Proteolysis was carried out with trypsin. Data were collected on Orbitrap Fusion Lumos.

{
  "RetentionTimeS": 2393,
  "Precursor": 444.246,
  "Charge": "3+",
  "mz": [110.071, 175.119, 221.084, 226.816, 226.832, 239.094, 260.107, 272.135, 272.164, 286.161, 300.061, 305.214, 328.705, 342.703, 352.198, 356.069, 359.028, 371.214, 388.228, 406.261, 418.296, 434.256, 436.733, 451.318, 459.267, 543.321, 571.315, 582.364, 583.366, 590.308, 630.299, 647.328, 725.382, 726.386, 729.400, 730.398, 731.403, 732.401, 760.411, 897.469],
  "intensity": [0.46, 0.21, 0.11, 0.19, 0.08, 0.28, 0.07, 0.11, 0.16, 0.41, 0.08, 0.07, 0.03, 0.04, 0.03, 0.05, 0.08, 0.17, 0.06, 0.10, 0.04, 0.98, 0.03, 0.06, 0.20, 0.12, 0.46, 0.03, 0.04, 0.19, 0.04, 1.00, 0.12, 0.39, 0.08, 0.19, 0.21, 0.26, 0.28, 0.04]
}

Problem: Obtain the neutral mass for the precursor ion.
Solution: Mass (neutral) 1329.716 Da, computed as (m/z − 1.00728) × 3.

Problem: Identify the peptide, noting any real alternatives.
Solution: (+304.21)-EHLGMAVNR, 0.99

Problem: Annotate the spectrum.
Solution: 175.12: y1, 388.23: y3, 459.27: y4, 590.31: y5, 647.33: y6, 760.41: y7, 897.47: y8, 434.26: b1, 571.32: b2, 286.16: b2²⁺, 342.70: b3²⁺, 371.21: b4²⁺, 436.73: b5²⁺, 272.14: y2-NH3, 630.30: y6-NH3, 406.26: a1, 543.32: a2, 260.11: int GMA, 110.07: Imm-H, 305.21: whole tag

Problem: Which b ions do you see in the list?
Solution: b1, b2, b3, b4 and b5.